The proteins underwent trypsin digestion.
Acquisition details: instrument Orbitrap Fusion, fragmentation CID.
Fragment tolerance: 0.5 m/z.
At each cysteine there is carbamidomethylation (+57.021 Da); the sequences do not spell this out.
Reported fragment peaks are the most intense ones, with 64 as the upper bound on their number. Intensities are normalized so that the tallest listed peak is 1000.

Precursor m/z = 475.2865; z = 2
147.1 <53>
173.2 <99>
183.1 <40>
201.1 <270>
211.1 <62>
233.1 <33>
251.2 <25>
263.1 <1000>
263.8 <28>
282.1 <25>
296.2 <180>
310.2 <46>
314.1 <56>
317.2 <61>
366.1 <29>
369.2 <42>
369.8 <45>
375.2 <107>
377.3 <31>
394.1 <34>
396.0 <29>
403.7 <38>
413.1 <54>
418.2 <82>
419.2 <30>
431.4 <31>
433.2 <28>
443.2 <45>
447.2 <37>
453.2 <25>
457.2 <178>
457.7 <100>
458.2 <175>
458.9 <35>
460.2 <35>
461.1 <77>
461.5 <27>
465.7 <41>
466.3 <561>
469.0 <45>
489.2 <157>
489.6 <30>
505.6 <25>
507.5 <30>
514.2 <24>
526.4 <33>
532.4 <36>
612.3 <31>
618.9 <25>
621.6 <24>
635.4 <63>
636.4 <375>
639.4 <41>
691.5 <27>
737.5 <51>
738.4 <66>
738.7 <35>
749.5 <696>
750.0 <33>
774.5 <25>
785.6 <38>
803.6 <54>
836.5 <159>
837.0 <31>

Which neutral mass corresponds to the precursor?
948.558 Da. Working: subtract the proton mass 1.00728 from the m/z, then multiply by 2.

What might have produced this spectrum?
* LSLFATAVK | 99%

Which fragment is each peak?
147.1 y1 +K, 317.2 y3 +AV, 418.2 y4 +T, 489.2 y5 +A, 636.4 y6 +F, 749.5 y7 +L, 375.2 y7^2, 836.5 y8 +S, 201.1 b2 +LS, 532.4 b5 +LFA, 803.6 b8 +TAV, 183.1 b2-H2O, 296.2 b3-H2O, 443.2 b4-H2O, 514.2 b5-H2O, 173.2 a2, 433.2 a4, 466.3 p-H2O^2, 419.2 y4 iso1

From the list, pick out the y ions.
y1, y3, y4, y5, y6, y7 and y8.